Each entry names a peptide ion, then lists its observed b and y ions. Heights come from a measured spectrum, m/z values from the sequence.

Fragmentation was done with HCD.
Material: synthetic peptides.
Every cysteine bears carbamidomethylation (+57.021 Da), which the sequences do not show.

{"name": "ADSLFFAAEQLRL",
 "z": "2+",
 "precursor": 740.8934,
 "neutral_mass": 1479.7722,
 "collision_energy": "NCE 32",
 "MZ": [187.07, 274.10, 288.20, 387.19, 401.29, 529.35, 534.26, 658.39, 681.32, 729.43, 752.36, 800.46, 947.53, 1094.60, 1207.68, 1294.72],
 "i": [12, 45, 11, 13, 6, 14, 11, 22, 3, 54, 3, 79, 100, 68, 5, 3],
 "assignment": ["b2", "b3", "y2", "b4", "y3", "y4", "b5", "y5", "b6", "y6", "b7", "y7", "y8", "y9", "y10", "y11"]}

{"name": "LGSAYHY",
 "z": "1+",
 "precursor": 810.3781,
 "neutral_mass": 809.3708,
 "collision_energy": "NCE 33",
 "MZ": [171.11, 258.14, 319.14, 329.18, 482.20, 492.25, 629.30, 640.27, 697.29],
 "i": [3, 5, 100, 4, 15, 4, 22, 5, 7],
 "assignment": ["b2", "b3", "y2", "b4", "y3", "b5", "b6", "y5", "y6"]}

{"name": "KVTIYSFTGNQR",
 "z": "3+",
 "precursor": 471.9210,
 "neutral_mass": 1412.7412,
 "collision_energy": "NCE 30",
 "MZ": [175.12, 228.17, 288.15, 303.18, 329.22, 361.68, 417.22, 442.30, 470.76, 474.24, 575.29, 605.37, 692.40, 722.36, 809.39, 839.47],
 "i": [9, 3, 9, 7, 3, 2, 17, 20, 1, 100, 98, 13, 22, 21, 14, 11],
 "assignment": ["y1", "b2", "y5++", "y2", "b3", "y6++", "y3", "b4", "b8++", "y4", "y5", "b5", "b6", "y6", "y7", "b7"]}

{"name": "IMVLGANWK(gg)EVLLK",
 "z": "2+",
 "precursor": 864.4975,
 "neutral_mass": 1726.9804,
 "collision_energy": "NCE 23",
 "MZ": [147.11, 245.13, 260.20, 344.20, 373.28, 457.28, 472.35, 514.31, 585.34, 601.39, 636.36, 692.90, 734.90, 742.44, 807.96, 843.53, 1029.61, 1143.65, 1214.69, 1271.71, 1355.71, 1384.79, 1468.80, 1483.86],
 "i": [13, 46, 22, 69, 22, 29, 12, 13, 17, 12, 14, 66, 7, 100, 33, 18, 15, 35, 26, 94, 19, 43, 13, 16],
 "assignment": ["y1", "b2", "y2", "b3", "y3", "b4", "y4", "b5", "b6", "y5", "y10++", "y11++", "b12++", "y12++", "y13++", "y6", "y7", "y8", "y9", "y10", "b11", "y11", "b12", "y12"]}

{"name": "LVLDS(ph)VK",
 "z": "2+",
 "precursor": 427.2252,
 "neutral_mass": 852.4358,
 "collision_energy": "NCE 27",
 "MZ": [147.11, 213.16, 246.18, 321.15, 370.68, 413.18, 528.21, 641.29, 740.36],
 "i": [6, 37, 10, 2, 1, 4, 8, 100, 26],
 "assignment": ["y1", "b2", "y2", "y5++", "y6++", "y3", "y4", "y5", "y6"]}

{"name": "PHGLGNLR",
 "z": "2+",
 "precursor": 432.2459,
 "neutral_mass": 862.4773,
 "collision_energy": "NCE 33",
 "MZ": [175.12, 235.12, 288.20, 292.14, 383.72, 459.27, 572.35, 576.29, 629.37, 766.43],
 "i": [18, 34, 2, 2, 65, 9, 16, 1, 100, 12],
 "assignment": ["y1", "b2", "y2", "b3", "y7++", "y4", "y5", "b6", "y6", "y7"]}

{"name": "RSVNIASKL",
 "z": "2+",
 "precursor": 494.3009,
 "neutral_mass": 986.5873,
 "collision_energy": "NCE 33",
 "MZ": [132.10, 260.20, 285.67, 321.19, 343.21, 347.23, 364.71, 418.27, 428.75, 457.25, 570.34, 641.37, 728.40, 856.50],
 "i": [18, 27, 4, 5, 3, 14, 4, 6, 5, 33, 49, 83, 100, 17],
 "assignment": ["y1", "y2", "b5++", "b6++", "b3", "y3", "b7++", "y4", "b8++", "b4", "b5", "b6", "b7", "b8"]}

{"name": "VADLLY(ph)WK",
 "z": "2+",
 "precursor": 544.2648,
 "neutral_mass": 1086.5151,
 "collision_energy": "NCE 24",
 "MZ": [147.11, 171.11, 286.14, 333.19, 399.22, 401.70, 459.21, 494.73, 512.31, 576.22, 689.31, 755.34, 802.39, 917.42, 988.45],
 "i": [4, 45, 37, 8, 12, 3, 2, 4, 7, 39, 53, 2, 25, 100, 36],
 "assignment": ["y1", "b2", "b3", "y2", "b4", "y5++", "y6++", "y7++", "b5", "y3", "y4", "b6", "y5", "y6", "y7"]}

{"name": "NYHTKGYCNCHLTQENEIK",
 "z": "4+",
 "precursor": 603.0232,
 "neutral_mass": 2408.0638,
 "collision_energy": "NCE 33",
 "MZ": [147.11, 260.20, 415.17, 570.25, 631.96, 632.33, 636.27, 674.28, 711.33, 718.29, 760.38, 773.34, 854.87, 861.43, 883.39, 889.38, 953.90, 974.52],
 "i": [87, 62, 16, 13, 13, 24, 24, 20, 68, 43, 33, 36, 18, 100, 36, 12, 17, 17],
 "assignment": ["y1", "y2", "b3", "y13+++", "y15+++", "y5", "b15+++", "b16+++", "y17+++", "b11++", "y6", "y12++", "y13++", "y7", "y14++", "b14++", "b15++", "y8"]}

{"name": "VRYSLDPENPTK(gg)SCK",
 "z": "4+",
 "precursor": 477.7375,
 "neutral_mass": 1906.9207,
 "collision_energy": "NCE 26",
 "MZ": [253.64, 256.18, 307.14, 310.18, 367.70, 392.19, 394.18, 417.71, 419.24, 430.53, 474.73, 506.27, 539.25, 587.78, 619.36, 636.31, 645.29, 734.38, 737.36, 834.41, 948.46, 1077.50],
 "i": [2, 5, 2, 3, 18, 19, 8, 9, 3, 3, 5, 37, 3, 100, 21, 9, 13, 23, 2, 14, 8, 2],
 "assignment": ["b4++", "b2", "y2", "b5++", "b6++", "y9+++", "y3", "y6++", "b3", "y10+++", "y7++", "b4", "y8++", "y9++", "b5", "y4", "y10++", "b6", "y5", "y6", "y7", "y8"]}

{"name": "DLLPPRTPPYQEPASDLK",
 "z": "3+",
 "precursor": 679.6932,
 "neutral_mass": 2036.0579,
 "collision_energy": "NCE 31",
 "MZ": [147.11, 229.12, 260.20, 315.68, 342.20, 462.26, 622.81, 630.35, 751.39, 759.39, 799.91, 848.44, 887.45, 904.98, 1147.56, 1150.63, 1244.62],
 "i": [10, 54, 21, 5, 6, 6, 5, 33, 2, 8, 20, 100, 7, 8, 2, 1, 2],
 "assignment": ["y1", "b2", "y2", "y6++", "b3", "y4", "y11++", "y6", "y13++", "y7", "y14++", "y15++", "y8", "y16++", "y10", "b10", "y11"]}

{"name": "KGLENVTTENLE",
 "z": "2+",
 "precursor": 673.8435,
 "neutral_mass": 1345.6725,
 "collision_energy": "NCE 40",
 "MZ": [148.06, 186.12, 261.14, 299.21, 428.25, 542.29, 641.36, 742.41, 843.46, 972.50, 1086.54],
 "i": [100, 15, 61, 13, 42, 51, 82, 38, 32, 39, 51],
 "assignment": ["y1", "b2", "y2", "b3", "b4", "b5", "b6", "b7", "b8", "b9", "b10"]}

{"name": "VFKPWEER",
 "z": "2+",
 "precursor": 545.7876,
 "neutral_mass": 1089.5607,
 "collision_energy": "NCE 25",
 "MZ": [175.12, 247.14, 304.16, 358.67, 375.24, 422.72, 496.25, 619.28, 716.34, 787.41, 844.43, 991.50],
 "i": [2, 8, 6, 3, 4, 37, 10, 2, 100, 2, 16, 2],
 "assignment": ["y1", "b2", "y2", "y5++", "b3", "y6++", "y7++", "y4", "y5", "b6", "y6", "y7"]}

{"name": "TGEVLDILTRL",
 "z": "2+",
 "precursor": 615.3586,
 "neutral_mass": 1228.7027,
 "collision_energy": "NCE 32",
 "MZ": [159.08, 288.12, 387.19, 389.25, 500.27, 502.33, 615.30, 615.42, 728.38, 730.45, 843.53, 942.60, 1071.64, 1128.66],
 "i": [32, 91, 35, 17, 7, 35, 17, 22, 3, 89, 100, 37, 7, 5],
 "assignment": ["b2", "b3", "b4", "y3", "b5", "y4", "b6", "y5", "b7", "y6", "y7", "y8", "y9", "y10"]}